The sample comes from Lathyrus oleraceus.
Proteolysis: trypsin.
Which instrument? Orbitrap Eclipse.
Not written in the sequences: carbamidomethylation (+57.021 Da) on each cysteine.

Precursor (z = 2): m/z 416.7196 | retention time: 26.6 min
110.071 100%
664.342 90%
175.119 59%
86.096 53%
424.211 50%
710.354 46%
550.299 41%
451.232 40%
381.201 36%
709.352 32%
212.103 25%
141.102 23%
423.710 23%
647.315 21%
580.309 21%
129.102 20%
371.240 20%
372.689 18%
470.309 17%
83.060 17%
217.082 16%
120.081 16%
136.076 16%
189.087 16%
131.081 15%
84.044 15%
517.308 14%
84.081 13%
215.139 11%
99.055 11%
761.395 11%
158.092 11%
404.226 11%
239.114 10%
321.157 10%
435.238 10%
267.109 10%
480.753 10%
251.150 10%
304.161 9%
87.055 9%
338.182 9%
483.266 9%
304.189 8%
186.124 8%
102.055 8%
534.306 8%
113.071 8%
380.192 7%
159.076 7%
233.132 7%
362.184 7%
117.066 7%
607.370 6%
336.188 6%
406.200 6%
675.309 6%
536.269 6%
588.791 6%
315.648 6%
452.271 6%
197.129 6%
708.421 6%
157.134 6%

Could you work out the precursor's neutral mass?
Neutral mass: 831.425 Da; formula: (m/z − 1.00728) × 2.

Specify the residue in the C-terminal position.
R, that is, arginine.

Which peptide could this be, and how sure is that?
  APNVFER 99%

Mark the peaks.
84.044 [E-H2O immonium], 87.055 [N immonium], 102.055 [E immonium], 120.081 [F immonium], 141.102 [a2], 158.092 [y1-NH3], 175.119 [y1], 304.161 [y2], 372.689 [y6-NH3 2+], 381.201 [y6 2+], 451.232 [y3], 550.299 [y4], 647.315 [y5-NH3], 664.342 [y5], 761.395 [y6]

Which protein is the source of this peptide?
Uncharacterized protein (KIW84_013866, A0A9D5BLJ9, Pisum sativum), residues 59 to 65.